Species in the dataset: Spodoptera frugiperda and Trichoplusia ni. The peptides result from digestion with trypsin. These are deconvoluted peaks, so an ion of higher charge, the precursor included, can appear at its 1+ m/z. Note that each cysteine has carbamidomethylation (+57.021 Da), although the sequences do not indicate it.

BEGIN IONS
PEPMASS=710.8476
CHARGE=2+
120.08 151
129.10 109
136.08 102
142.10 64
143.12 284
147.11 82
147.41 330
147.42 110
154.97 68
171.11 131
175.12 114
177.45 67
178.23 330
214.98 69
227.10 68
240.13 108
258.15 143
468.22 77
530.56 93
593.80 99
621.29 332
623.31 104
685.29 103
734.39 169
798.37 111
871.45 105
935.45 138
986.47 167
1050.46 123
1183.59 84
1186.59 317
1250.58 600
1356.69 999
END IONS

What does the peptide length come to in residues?
It has 12 residues.

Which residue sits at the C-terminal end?
Arginine [R].

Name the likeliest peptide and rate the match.
1. AVSLDHIM[Oxidation]DFTR: very strong

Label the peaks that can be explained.
y10+ = 1250.58; y5-CH4SO+ = 621.29; y10-CH4SO+ = 1186.59; a2+ = 143.12; y6-CH4SO+ = 734.39; y8-CH4SO+ = 986.47; F immonium = 120.08; b3+ = 258.15; y7+ = 935.45; b2+ = 171.11; y8+ = 1050.46; y1+ = 175.12; y6+ = 798.37; b3-H2O+ = 240.13; y7-CH4SO+ = 871.45; b6+ = 623.31; y5+ = 685.29; y7++ = 468.22

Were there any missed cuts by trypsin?
Zero missed sites.

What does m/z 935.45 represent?
The identity of the m/z 935.45 peak is y7+: the last 7 residues (HIMDFTR), charge 1+.

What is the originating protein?
Dynein heavy chain, cytoplasmic (LOC118274050, A0A9R0EEP0, Spodoptera frugiperda), residues 2448 to 2459 (shared; other genes: 2).

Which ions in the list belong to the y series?
y1, y5, y6, y7, y8 and y10.